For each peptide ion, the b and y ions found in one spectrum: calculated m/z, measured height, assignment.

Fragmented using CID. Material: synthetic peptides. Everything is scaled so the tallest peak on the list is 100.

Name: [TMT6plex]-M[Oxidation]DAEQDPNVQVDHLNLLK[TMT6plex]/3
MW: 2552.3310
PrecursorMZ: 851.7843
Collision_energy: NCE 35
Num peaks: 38
301.726 4 y3²⁺
358.747 4 y4²⁺
376.276 28 y1
377.206 7 b1
415.289 2 y5²⁺
483.819 4 y6²⁺
489.360 9 y2
492.233 4 b2
541.332 4 y7²⁺
563.270 2 b3
590.866 7 y8²⁺
602.444 9 y3
654.896 4 y9²⁺
692.312 4 b4
704.430 6 y10²⁺
716.487 19 y4
761.451 4 y11²⁺
809.978 69 y12²⁺
820.371 26 b5
829.571 100 y5
862.891 6 b13²⁺
867.491 2 y13²⁺
919.433 4 b14²⁺
931.520 4 y14²⁺
935.398 30 b6
966.630 6 y6
976.455 6 b15²⁺
996.042 4 y15²⁺
1031.560 11 y16²⁺
1032.451 6 b7
1081.657 6 y7
1089.539 9 b17²⁺
1146.494 2 b8
1180.725 6 y8
1245.562 6 b9
1308.784 4 y9
1373.620 4 b10
1472.689 7 b11

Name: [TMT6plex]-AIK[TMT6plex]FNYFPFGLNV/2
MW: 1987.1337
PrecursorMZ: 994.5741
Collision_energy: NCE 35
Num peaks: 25
414.291 2 b2
549.303 1 y5
598.366 12 b6²⁺
646.356 29 y6
671.900 58 b7²⁺
720.426 10 b8²⁺
771.549 7 b3
793.424 30 y7
793.960 17 b9²⁺
822.471 68 b10²⁺
844.474 1 y12²⁺
879.013 48 b11²⁺
918.618 6 b4
936.035 100 b12²⁺
956.488 3 y8
1032.661 7 b5
1070.531 1 y9
1195.724 21 b6
1217.599 1 y10
1342.792 76 b7
1574.857 2 y11
1586.914 3 b9
1643.935 2 b10
1687.941 2 y12
1757.019 1 b11

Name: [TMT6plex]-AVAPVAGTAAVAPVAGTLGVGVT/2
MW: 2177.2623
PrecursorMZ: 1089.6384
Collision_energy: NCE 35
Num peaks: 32
400.276 2 b2
471.313 6 b3
545.329 4 y6
568.366 2 b4
646.377 2 y7
667.434 8 b5
703.398 2 y8
738.471 10 b6
774.436 11 y9
795.493 12 b7
873.504 7 y10
896.540 5 b8
967.577 24 b9
970.557 63 y11
1038.615 21 b10
1041.594 95 y12
1137.683 100 b11
1140.662 8 y13
1208.720 40 b12
1211.699 7 y14
1282.737 3 y15
1383.784 6 y16
1404.841 4 b14
1440.806 4 y17
1475.878 4 b15
1511.843 4 y18
1532.900 2 b16
1633.948 4 b17
1707.964 3 y20
1747.031 2 b18
1779.001 1 y21
1804.053 1 b19

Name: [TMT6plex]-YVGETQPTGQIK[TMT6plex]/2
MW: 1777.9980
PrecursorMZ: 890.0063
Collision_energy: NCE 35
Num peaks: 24
376.276 24 y1
393.234 28 b1
436.774 1 y6²⁺
489.360 18 y2
492.302 25 b2
549.323 12 b3
617.418 4 y3
674.440 17 y4
678.366 43 b4
693.893 1 y11²⁺
775.488 7 y5
779.414 23 b5
872.540 100 y6
907.472 57 b6
1000.599 10 y7
1004.525 2 b7
1101.646 27 y8
1105.573 9 b8
1162.594 4 b9
1230.689 5 y9
1287.711 30 y10
1290.653 15 b10
1386.779 23 y11
1403.737 21 b11

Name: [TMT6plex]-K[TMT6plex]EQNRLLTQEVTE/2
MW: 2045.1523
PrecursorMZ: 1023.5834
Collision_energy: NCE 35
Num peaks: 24
587.428 17 b1
614.382 5 b6²⁺
670.924 11 b7²⁺
716.471 15 b2
721.448 8 b8²⁺
730.373 3 y12²⁺
785.477 31 b9²⁺
819.409 4 y7
844.529 7 b3
849.999 100 b10²⁺
899.533 85 b11²⁺
932.494 8 y8
950.057 33 b12²⁺
958.572 32 b4
1088.595 4 y9
1114.673 6 b5
1202.638 6 y10
1227.757 4 b6
1330.696 9 y11
1340.841 10 b7
1441.889 6 b8
1459.739 10 y12
1569.948 2 b9
1698.990 3 b10

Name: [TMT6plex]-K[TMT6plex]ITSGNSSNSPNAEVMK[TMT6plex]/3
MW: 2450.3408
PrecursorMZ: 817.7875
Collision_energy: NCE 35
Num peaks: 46
294.218 1 b1²⁺
350.760 4 b2²⁺
376.276 33 y1
401.284 4 b3²⁺
444.800 2 b4²⁺
460.757 2 y6²⁺
473.310 4 b5²⁺
507.316 56 y2
509.284 29 y7²⁺
530.332 19 b6²⁺
552.800 10 y8²⁺
573.848 11 b7²⁺
587.428 10 b1
606.385 57 y3
617.364 23 b8²⁺
653.337 3 y10²⁺
674.385 75 b9²⁺
696.853 9 y11²⁺
700.512 11 b2
717.901 100 b10²⁺
735.427 51 y4
753.875 29 y12²⁺
766.428 14 b11²⁺
782.385 10 y13²⁺
801.560 13 b3
806.464 31 y5
823.449 14 b12²⁺
858.968 39 b13²⁺
876.425 2 y15²⁺
888.592 3 b4
920.507 14 y6
923.489 65 b14²⁺
932.967 3 y16²⁺
945.613 5 b5
973.023 45 b15²⁺
1017.560 81 y7
1038.543 19 b16²⁺
1059.656 8 b6
1104.592 20 y8
1146.688 13 b7
1218.635 6 y9
1233.720 7 b8
1305.667 3 y10
1347.763 11 b9
1434.795 22 b10
1506.742 1 y12

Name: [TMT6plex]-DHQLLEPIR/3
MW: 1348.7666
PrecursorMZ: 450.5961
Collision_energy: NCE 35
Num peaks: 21
175.119 6 y1
241.632 5 b2²⁺
305.661 100 b3²⁺
345.197 12 b1
362.203 79 b4²⁺
370.737 2 y6²⁺
385.256 51 y3
418.745 25 b5²⁺
434.766 14 y7²⁺
482.256 55 b2
483.266 63 b6²⁺
503.296 4 y8²⁺
514.298 49 y4
531.793 4 b7²⁺
588.335 4 b8²⁺
610.315 11 b3
627.382 79 y5
723.399 5 b4
740.466 26 y6
836.483 1 b5
868.525 1 y7

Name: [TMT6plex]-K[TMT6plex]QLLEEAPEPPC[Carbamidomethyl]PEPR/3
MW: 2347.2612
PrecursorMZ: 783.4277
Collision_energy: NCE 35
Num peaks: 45
272.172 8 y2
294.218 2 b1²⁺
329.652 1 y5²⁺
358.247 4 b2²⁺
378.179 1 y6²⁺
401.214 2 y3
414.789 7 b3²⁺
426.705 20 y7²⁺
471.331 9 b4²⁺
498.267 4 y4
535.852 25 b5²⁺
539.753 5 y9²⁺
575.271 11 y10²⁺
587.428 2 b1
600.374 65 b6²⁺
635.892 100 b7²⁺
639.793 2 y11²⁺
658.298 3 y5
684.419 7 b8²⁺
704.314 2 y12²⁺
715.487 4 b2
748.940 66 b9²⁺
755.350 11 y6
760.856 9 y13²⁺
797.466 2 b10²⁺
817.398 12 y14²⁺
828.571 3 b3
845.993 1 b11²⁺
852.403 47 y7
881.427 2 y15²⁺
926.008 6 b12²⁺
941.655 3 b4
974.534 2 b13²⁺
981.446 3 y8
1039.056 9 b14²⁺
1070.697 3 b5
1078.499 41 y9
1087.582 6 b15²⁺
1149.536 9 y10
1199.740 4 b6
1270.777 14 b7
1278.578 4 y11
1407.621 4 y12
1496.872 6 b9
1520.705 1 y13

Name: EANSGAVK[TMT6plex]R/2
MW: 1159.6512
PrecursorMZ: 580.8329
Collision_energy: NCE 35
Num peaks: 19
175.119 6 y1
201.087 2 b2
315.130 2 b3
351.745 4 y4²⁺
380.256 6 y5²⁺
402.162 2 b4
423.772 16 y6²⁺
459.183 2 b5
480.793 21 y7²⁺
493.777 4 b8²⁺
516.312 100 y8²⁺
530.221 4 b6
532.377 6 y2
631.445 3 y3
702.482 3 y4
759.504 9 y5
846.536 7 y6
960.579 3 y7
986.547 25 b8

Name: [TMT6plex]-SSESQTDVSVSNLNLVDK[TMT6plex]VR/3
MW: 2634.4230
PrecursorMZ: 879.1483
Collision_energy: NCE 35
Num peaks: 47
274.187 1 y2
316.226 47 y3²⁺
317.202 6 b1
373.740 4 y4²⁺
404.234 5 b2
423.274 3 y5²⁺
479.816 4 y6²⁺
533.277 28 b3
536.837 7 y7²⁺
593.379 7 y8²⁺
620.309 12 b4
631.445 27 y3
650.401 8 y9²⁺
693.917 22 y10²⁺
743.451 6 y11²⁺
746.472 18 y4
748.367 23 b5
786.967 18 y12²⁺
836.501 100 y13²⁺
845.541 21 y5
849.415 15 b6
894.015 3 y14²⁺
944.539 8 y15²⁺
958.625 13 y6
964.442 85 b7
1008.568 4 y16²⁺
1052.084 24 y17²⁺
1063.510 24 b8
1072.668 29 y7
1116.605 5 y18²⁺
1150.542 15 b9
1160.121 14 y19²⁺
1181.629 10 b18²⁺
1185.752 11 y8
1231.163 27 b19²⁺
1249.611 8 b10
1299.795 10 y9
1336.643 2 b11
1386.827 21 y10
1450.686 4 b12
1485.895 4 y11
1563.770 2 b13
1572.927 7 y12
1671.995 2 y13
1677.813 2 b14
1790.897 1 b15
1889.965 1 b16

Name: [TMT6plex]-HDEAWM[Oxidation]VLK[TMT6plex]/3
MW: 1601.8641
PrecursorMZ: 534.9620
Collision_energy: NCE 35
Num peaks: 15
368.235 12 y4²⁺
376.276 33 y1
434.711 12 b5²⁺
461.275 9 y5²⁺
489.360 40 y2
496.794 1 y6²⁺
508.229 100 b6²⁺
557.763 64 b7²⁺
588.428 25 y3
611.299 1 b3
614.305 21 b8²⁺
682.336 9 b4
735.464 5 y4
868.415 7 b5
1015.451 1 b6

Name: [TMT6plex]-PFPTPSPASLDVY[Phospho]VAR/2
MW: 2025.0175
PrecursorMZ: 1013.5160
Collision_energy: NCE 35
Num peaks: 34
327.223 1 b1
345.224 4 y3
474.291 74 b2
501.736 1 y8²⁺
571.344 8 b3
588.254 11 y4
629.297 2 y11²⁺
672.392 44 b4
677.824 2 y12²⁺
687.323 100 y5
728.348 4 y13²⁺
769.445 4 b5
776.874 6 y14²⁺
802.349 17 y6
850.408 2 y15²⁺
856.477 36 b6
915.434 11 y7
953.529 8 b7
1002.466 9 y8
1024.567 14 b8
1073.503 10 y9
1111.599 12 b9
1170.555 34 y10
1224.683 16 b10
1257.588 16 y11
1339.710 85 b11
1354.640 60 y12
1438.778 13 b12
1455.688 15 y13
1552.741 62 y14
1681.808 6 b13
1699.809 6 y15
1780.876 4 b14
1851.913 17 b15

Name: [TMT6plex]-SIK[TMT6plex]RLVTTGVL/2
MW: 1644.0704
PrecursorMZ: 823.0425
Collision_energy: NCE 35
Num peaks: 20
317.202 2 b1
430.286 2 b2
490.287 1 y5
528.868 6 b5²⁺
578.403 18 b6²⁺
608.403 2 y9²⁺
628.926 8 b7²⁺
664.945 8 y10²⁺
679.450 9 b8²⁺
707.961 87 b9²⁺
757.495 100 b10²⁺
787.544 4 b3
858.541 3 y8
943.645 2 b4
1056.729 1 b5
1155.798 4 b6
1215.799 5 y9
1256.845 2 b7
1328.883 3 y10
1414.915 1 b9

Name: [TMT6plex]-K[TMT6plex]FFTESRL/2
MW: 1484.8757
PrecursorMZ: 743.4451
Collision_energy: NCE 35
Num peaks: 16
288.203 1 y2
375.235 64 y3
376.701 10 y6²⁺
491.810 7 b4²⁺
504.278 2 y4
556.331 19 b5²⁺
587.428 22 b1
599.847 11 b6²⁺
605.325 5 y5
677.898 53 b7²⁺
752.394 6 y6
881.565 8 b3
899.462 22 y7
982.613 8 b4
1111.655 100 b5
1198.687 5 b6